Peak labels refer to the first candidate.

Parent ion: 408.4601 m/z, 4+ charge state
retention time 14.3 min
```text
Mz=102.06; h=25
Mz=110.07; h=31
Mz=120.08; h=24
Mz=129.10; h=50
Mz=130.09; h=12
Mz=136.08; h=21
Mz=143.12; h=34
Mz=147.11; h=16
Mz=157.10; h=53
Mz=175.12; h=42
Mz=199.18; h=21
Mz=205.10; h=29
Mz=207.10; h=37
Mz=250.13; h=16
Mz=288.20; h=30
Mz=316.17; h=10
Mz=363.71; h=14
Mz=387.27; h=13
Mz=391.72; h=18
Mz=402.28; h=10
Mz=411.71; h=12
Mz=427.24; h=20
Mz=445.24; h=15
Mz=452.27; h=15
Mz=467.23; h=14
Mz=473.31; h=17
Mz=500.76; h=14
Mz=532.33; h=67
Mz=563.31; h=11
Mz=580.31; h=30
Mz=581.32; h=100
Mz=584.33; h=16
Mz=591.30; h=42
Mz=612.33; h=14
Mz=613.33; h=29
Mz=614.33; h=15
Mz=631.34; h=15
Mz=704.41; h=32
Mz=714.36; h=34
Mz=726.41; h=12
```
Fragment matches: [(102.06, "imm E"), (110.07, "imm H"), (120.08, "imm F"), (136.08, "imm Y"), (175.12, "y1"), (288.20, "y2"), (363.71, "y6++"), (427.24, "b4"), (445.24, "y7++"), (500.76, "y8-H2O++"), (532.33, "y4"), (726.41, "y6")]
Match: ARAQADEYGHPFLR, fairly confident
Modified residues: none
Elemental formula: C72H107N23O21
Calculated mass: 1629.8012 Da
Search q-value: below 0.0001

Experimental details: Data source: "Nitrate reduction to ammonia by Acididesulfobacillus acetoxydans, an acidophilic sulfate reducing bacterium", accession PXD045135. Sample: Acididesulfobacillus acetoxydans. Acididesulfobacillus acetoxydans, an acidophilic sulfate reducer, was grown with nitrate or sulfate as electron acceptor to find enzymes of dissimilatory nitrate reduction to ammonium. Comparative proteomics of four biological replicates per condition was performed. Sample details: strain: DSM 29876; material: cells; medium: anoxic basal medium with glycerol and yeast extract; time: mid-exponential phase; treatment: nitrate as electron acceptor (20 mM nitrate). Digestion of the proteins employed trypsin. The fragmentation method was HCD, and the measurements were made on Orbitrap Exploris 480.